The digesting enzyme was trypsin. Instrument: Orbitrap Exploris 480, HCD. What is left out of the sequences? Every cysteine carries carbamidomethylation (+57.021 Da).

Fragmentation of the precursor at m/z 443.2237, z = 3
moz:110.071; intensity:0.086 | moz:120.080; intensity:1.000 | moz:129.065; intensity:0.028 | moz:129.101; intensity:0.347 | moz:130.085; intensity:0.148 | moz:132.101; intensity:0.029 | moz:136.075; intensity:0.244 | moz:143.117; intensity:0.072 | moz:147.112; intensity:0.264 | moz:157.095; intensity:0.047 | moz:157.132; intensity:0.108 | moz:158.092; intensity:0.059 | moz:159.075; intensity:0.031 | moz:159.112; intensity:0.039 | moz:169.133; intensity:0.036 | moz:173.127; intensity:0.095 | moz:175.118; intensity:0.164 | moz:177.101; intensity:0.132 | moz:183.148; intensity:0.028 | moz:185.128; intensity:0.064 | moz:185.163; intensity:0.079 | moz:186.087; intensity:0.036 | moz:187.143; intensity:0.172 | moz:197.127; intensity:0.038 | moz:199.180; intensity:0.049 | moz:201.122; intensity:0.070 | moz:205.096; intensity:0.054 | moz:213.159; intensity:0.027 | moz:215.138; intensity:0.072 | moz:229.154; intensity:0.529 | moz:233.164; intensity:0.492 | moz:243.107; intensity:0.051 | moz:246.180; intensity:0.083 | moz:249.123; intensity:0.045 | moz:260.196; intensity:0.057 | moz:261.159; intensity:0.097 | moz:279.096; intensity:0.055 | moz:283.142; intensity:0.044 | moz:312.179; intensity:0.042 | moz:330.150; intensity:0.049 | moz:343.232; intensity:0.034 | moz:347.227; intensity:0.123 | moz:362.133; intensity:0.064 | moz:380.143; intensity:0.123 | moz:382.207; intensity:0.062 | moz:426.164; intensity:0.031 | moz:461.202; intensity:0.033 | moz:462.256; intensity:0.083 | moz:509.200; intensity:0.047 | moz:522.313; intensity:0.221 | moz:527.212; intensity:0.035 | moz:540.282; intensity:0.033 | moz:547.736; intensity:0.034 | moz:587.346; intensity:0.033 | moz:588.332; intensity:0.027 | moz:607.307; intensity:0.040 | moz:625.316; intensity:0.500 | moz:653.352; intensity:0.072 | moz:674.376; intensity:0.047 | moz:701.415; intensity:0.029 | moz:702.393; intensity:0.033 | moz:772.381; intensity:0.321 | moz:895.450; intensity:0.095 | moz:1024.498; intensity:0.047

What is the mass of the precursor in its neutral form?
(m/z − 1.00728) × 3 = 1326.649 Da.

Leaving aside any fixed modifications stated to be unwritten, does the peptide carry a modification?
None.

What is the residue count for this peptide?
12 residues in total.

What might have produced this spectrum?
VGFEGGQMPLHR
Probability correct: 0.99

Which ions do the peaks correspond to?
[(175.118, "y1"), (312.179, "y2"), (522.313, "y4"), (653.352, "y5"), (895.450, "y8"), (1024.498, "y9"), (157.095, "b2"), (158.092, "y1-NH3"), (129.101, "a2"), (243.107, "GGQ internal"), (110.071, "imm. H"), (120.080, "imm. F")]